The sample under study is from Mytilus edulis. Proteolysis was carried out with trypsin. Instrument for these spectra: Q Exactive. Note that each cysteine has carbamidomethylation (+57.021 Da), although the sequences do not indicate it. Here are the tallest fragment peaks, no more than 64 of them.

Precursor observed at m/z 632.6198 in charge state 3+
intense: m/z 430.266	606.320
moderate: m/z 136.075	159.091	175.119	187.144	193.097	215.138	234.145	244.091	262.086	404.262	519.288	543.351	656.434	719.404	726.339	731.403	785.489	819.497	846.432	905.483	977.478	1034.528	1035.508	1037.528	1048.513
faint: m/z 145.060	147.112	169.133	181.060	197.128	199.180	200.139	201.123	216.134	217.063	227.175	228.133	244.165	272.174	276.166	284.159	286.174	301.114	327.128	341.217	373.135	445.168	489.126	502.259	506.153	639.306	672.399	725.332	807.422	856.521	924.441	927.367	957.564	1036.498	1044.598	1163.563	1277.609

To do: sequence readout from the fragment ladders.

Precursor (3+) at m/z 632.6198: neutral mass 1894.838 Da.

Reading the y ions from the C-terminus, with water plus a proton (19.018) as the start:
y1 175.119: +156.101 = R
y2 276.166: +101.047 = T
y3 404.262: +128.096 = K
y4 519.288: +115.026 = D
y5 606.320: +87.032 = S
y6 719.404: +113.084 = L/I
y7 905.483: +186.079 = W
y8 1034.528: +129.045 = E
y9 1163.563: +129.035 = E
y10 1277.609: +114.046 = N
Remaining mass between the last y ion and MH+: 618.24 = residues left unassigned

b ions, from the N-terminus, starting at a proton (1.007):
b2 262.086: +261.079 = possibly C(+57.02) + T, or M(+15.99) + N
b4 506.153: +244.067 = possibly D + E

The complement of y 1277.609 lies 113.09 from b 506.153: L/I

Reading, N- to C-terminus: {261.079}{244.067}LNEEWLSDKTR (unresolved stretches are given as masses). L is written for L/I.

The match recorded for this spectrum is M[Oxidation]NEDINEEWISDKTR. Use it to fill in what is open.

The gap of 261.079 is M[Oxidation]N, calculated 261.078.
The gap of 244.067 is ED, calculated 244.070.
Total: 1894.837 Da calculated, 1894.838 Da from the precursor.

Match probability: 0.99
Interpreted peaks: imm. W (159.091), y1+ (175.119), b2+ (262.086), y2+ (276.166), b3-CH4SO+ (327.128), int(NEE) (373.135), y3+ (404.262), int(EEW) (445.168), b4-NH3+ (489.126), y4-NH3+ (502.259), b4+ (506.153), y4+ (519.288), y5+ (606.320), y10++ (639.306), y6+ (719.404), y7+ (905.483), b8-CH4SO+ (927.367), y8+ (1034.528), y9+ (1163.563), y10+ (1277.609)